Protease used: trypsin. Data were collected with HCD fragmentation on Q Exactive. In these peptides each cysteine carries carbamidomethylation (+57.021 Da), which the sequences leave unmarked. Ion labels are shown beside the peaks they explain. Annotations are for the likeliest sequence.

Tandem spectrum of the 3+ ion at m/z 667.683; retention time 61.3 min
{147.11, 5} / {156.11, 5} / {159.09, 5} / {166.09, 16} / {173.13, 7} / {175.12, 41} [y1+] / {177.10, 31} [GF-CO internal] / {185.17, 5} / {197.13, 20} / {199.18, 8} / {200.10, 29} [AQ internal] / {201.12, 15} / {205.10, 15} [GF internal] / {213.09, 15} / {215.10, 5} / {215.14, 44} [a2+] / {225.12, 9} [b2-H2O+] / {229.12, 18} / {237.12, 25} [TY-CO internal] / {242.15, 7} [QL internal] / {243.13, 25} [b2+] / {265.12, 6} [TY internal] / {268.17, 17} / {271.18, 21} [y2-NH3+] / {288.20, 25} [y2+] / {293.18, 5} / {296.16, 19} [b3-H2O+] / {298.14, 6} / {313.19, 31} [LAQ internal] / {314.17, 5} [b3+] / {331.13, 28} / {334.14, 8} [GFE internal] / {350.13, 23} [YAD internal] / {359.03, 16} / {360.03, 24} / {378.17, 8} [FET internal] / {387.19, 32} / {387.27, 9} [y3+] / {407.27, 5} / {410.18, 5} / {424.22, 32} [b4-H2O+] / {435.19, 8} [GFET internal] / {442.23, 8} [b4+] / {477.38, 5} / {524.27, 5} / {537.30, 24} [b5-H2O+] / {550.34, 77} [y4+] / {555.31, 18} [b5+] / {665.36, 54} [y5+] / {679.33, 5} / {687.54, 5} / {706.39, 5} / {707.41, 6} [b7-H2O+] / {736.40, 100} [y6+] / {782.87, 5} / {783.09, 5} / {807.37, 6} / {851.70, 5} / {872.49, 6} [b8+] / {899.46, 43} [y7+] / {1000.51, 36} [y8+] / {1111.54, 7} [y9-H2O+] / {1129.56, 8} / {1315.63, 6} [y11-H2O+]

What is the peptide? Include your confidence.
1. ELAQLLGFETYADYVLR 0.99

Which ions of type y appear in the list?
y1, y2, y3, y4, y5, y6, y7 and y8.

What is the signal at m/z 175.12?
Assignment for m/z 175.12: y1+, i.e. the last residue (R), charge 1+.

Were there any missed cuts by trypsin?
No missed cleavages.

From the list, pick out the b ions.
b2, b3, b4, b5 and b8.